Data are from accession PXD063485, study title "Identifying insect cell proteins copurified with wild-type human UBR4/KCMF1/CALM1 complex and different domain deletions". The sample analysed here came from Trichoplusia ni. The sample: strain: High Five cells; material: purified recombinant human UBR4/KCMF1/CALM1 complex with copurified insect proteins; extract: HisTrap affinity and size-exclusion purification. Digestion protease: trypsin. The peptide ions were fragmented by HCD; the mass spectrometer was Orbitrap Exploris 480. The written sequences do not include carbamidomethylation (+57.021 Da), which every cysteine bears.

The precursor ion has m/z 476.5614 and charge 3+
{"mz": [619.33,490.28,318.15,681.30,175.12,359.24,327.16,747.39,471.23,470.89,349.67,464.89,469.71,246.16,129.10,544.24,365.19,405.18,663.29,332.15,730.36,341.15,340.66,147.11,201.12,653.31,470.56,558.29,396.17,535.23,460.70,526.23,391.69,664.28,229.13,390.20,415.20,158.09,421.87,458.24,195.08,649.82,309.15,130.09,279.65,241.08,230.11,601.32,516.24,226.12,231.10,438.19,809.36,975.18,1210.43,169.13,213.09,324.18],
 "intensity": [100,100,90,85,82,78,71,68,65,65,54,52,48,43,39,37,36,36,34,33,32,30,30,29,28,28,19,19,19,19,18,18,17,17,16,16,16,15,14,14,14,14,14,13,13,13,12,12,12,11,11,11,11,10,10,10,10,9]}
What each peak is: 158.09 -> y1-NH3; 175.12 -> y1; 229.13 -> y2-NH3; 231.10 -> a2; 241.08 -> b2-H2O; 246.16 -> y2; 332.15 -> b5-H2O 2+; 341.15 -> b5 2+; 359.24 -> y3; 365.19 -> y6-H2O 2+; 405.18 -> b6 2+; 415.20 -> b3; 460.70 -> b7-H2O 2+; 469.71 -> b7 2+; 470.56 -> p-H2O 3+; 470.89 -> p-NH3 3+; 471.23 -> p-NH3 3+ M+1; 490.28 -> y4; 516.24 -> a4; 526.23 -> b4-H2O; 535.23 -> b8 2+; 544.24 -> b4; 601.32 -> y5-H2O; 619.33 -> y5; 649.82 -> y10 2+; 653.31 -> a5; 663.29 -> b5-H2O; 681.30 -> b5; 730.36 -> y6-NH3; 747.39 -> y6; 809.36 -> b6
Sequences that fit:
1. EEREHQEMLAR - 99%
Modified residues: none
Calculated monoisotopic mass: 1426.6623 Da
Error: +0.0 ppm
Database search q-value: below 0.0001
Species: Trichoplusia ni
Precursor neutral mass: 1426.662 Da
Residues whose order the peaks leave open: E2-R3